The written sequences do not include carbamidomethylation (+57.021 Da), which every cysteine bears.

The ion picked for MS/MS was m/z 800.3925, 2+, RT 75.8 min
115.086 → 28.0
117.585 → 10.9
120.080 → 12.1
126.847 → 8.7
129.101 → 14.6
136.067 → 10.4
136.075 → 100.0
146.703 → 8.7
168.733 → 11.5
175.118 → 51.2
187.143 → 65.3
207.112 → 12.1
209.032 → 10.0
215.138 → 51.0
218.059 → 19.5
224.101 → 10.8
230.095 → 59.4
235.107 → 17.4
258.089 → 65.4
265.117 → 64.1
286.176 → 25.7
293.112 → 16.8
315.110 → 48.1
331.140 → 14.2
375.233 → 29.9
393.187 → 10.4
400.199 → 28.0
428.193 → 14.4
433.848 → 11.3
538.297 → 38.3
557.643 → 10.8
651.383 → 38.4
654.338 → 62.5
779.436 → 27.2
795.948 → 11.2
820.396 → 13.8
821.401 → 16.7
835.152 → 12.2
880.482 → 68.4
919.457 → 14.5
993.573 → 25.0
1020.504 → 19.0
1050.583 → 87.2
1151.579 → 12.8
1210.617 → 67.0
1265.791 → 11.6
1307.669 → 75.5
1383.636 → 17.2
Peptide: YEPCGLTQLYSLR
Estimated confidence: very strong
Calculated monoisotopic mass: 1598.7763 Da; Intensity explained: 75%; Bond coverage: 10 of 12; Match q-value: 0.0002; Organism: Nitrospira moscoviensis
Interpreted peaks: y1 (175.118), y3 (375.233), y4 (538.297), y5 (651.383), y6 (779.436), y7 (880.482), y8 (993.573), y9 (1050.583), y10 (1210.617), y11 (1307.669), y11++ (654.338), b2 (293.112), a2 (265.117), internal-LT-CO (187.143), internal-LT (215.138), internal-CG (218.059), internal-PC-CO (230.095), internal-PC (258.089), internal-PCG (315.110), internal-CGL (331.140), internal-PCGL (428.193), imm(Y) (136.075)

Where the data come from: The sample analysed here came from Nitrospira moscoviensis. Experimental condition: run type: fraction series; strain: M-1; genome: NZ_CP011801.1; material: cells; medium: NOB mineral salts medium with nitrite; setting: membrane bioreactor, steady state; extract: soluble protein fraction, high pH reversed-phase fractionated; fraction: high pH fraction 5. Protease for the digest: trypsin. These spectra were measured on Q Exactive.